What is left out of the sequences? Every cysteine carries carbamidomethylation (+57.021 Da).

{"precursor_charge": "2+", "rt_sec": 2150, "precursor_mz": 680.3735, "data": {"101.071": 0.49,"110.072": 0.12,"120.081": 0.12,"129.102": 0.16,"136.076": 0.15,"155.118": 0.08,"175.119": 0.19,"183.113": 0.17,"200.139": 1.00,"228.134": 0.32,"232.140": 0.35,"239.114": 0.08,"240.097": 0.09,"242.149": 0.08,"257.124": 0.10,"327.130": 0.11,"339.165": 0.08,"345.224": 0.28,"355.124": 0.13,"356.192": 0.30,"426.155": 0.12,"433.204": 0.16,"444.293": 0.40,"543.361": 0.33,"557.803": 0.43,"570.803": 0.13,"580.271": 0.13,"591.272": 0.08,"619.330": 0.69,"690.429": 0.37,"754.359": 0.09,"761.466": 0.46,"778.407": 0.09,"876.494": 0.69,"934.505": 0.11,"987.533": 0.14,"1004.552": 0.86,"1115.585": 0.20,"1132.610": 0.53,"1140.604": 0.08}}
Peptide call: NLQQDAFVVIGR 0.99
Molecular formula: C60H98N18O18
Theoretical neutral mass: 1358.7306 Da
Matched intensity: 74%
Protein: Phosphoacetylglucosamine mutase (PGM3, O95394)
Protein positions: 116-127
Species: Homo sapiens
Neutral mass: 1358.732 Da
Residues whose order the peaks leave open: N1-L2
Annotation: Q immonium = 101.071; F immonium = 120.081; y1 = 175.119; a2 = 200.139; b2 = 228.134; y2 = 232.140; internal-LQ = 242.149; internal-QQ = 257.124; b3-NH3 = 339.165; y3 = 345.224; b3 = 356.192; y4 = 444.293; y5 = 543.361; y10-H2O^2 = 557.803; y6 = 690.429; y7 = 761.466; y8 = 876.494; y9-NH3 = 987.533; y9 = 1004.552; y10-NH3 = 1115.585; y10 = 1132.610

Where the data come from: Sample from Homo sapiens. Sample conditions: run type: fraction series; strain: Hep3B; material: cells; health: hepatocellular carcinoma; method: Q Exactive, data-dependent LC-MS/MS; fraction: fraction 8. The spectra were recorded with HCD fragmentation.